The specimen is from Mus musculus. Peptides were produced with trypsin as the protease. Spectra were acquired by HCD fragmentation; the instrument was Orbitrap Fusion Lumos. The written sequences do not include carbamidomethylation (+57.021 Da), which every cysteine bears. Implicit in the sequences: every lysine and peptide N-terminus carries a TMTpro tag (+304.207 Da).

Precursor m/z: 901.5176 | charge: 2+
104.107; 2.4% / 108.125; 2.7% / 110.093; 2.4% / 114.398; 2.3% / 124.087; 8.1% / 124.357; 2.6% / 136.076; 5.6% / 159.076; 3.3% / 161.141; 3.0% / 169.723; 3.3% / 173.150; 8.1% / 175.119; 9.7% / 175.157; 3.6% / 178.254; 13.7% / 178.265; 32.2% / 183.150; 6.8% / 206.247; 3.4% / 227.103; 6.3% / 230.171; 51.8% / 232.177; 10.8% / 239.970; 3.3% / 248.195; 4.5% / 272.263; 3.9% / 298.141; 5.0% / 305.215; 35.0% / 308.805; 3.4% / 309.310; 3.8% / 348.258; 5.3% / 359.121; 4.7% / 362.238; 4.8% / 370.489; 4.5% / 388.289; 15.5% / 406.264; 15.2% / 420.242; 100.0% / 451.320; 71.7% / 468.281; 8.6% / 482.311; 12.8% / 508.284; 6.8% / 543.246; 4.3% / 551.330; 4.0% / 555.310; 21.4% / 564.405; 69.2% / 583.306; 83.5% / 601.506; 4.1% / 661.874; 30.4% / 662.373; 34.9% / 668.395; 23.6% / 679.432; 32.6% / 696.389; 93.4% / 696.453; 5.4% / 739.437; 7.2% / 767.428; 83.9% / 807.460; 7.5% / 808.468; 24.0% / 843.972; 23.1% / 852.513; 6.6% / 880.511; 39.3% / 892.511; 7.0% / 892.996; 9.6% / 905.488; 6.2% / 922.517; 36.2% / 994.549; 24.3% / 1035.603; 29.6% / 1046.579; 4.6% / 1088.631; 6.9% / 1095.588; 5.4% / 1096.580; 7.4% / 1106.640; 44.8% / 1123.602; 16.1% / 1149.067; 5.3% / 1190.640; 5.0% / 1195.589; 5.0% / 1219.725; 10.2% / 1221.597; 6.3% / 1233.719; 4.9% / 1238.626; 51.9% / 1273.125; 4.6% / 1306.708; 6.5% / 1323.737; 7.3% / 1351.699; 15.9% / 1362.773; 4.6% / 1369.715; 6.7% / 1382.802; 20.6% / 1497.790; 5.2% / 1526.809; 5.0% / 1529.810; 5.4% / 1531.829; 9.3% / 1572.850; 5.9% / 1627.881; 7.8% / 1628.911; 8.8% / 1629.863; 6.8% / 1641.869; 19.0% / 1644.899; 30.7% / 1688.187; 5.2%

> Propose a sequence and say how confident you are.
#1 DYIALNEDLK (confidence 85%)
#2 DYLALNEDLK (confidence 10%)

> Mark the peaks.
451.320 y1; 564.405 y2; 679.432 y3; 808.468 y4; 922.517 y5; 1035.603 y6; 1106.640 y7; 1219.725 y8; 420.242 b1; 583.306 b2; 696.389 b3; 767.428 b4; 880.511 b5; 994.549 b6; 1123.602 b7; 1238.626 b8; 1351.699 b9; 905.488 y5-NH3; 1088.631 y7-H2O; 1221.597 b8-NH3; 555.310 a2; 668.395 a3; 739.437 a4; 852.513 a5; 892.511 p-H2O(2+); 892.996 p-NH3(2+); 359.121 internal NED; 136.076 immonium Y; 305.215 tag ion